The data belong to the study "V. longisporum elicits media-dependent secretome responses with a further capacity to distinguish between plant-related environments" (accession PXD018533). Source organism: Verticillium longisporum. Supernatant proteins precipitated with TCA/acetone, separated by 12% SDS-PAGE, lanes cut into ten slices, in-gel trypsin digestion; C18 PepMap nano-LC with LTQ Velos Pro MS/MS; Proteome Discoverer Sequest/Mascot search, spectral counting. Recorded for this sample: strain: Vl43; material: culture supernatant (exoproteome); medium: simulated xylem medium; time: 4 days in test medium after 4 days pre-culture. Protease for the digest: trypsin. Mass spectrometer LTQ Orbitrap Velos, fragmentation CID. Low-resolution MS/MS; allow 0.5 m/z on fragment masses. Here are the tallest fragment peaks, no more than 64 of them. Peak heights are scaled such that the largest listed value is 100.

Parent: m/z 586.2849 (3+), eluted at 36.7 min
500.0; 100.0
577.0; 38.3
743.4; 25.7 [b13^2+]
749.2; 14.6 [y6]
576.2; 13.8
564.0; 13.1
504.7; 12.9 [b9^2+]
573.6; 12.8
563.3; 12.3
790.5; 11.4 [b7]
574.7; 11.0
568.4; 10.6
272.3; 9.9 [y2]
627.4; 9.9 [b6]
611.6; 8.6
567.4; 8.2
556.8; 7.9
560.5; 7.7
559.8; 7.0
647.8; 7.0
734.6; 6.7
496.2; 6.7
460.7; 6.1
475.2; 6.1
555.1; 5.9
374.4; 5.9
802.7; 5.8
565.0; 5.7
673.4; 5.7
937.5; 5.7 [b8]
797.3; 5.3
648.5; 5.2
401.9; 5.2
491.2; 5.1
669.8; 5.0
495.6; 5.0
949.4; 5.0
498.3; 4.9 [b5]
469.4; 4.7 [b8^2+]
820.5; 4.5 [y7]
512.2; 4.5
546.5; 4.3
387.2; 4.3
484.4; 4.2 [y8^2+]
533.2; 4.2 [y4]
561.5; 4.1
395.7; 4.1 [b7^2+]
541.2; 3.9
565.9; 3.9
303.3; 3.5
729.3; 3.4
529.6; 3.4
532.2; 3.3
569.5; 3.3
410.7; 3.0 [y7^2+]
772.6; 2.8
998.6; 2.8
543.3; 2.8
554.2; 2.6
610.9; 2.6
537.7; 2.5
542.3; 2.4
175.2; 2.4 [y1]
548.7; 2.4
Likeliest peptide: RAGNVEYFATDNFPR, probability 0.99
Elemental formula: C78H113N23O24 | Theoretical neutral mass: 1755.8329 Da | Observed mass: 1755.833 Da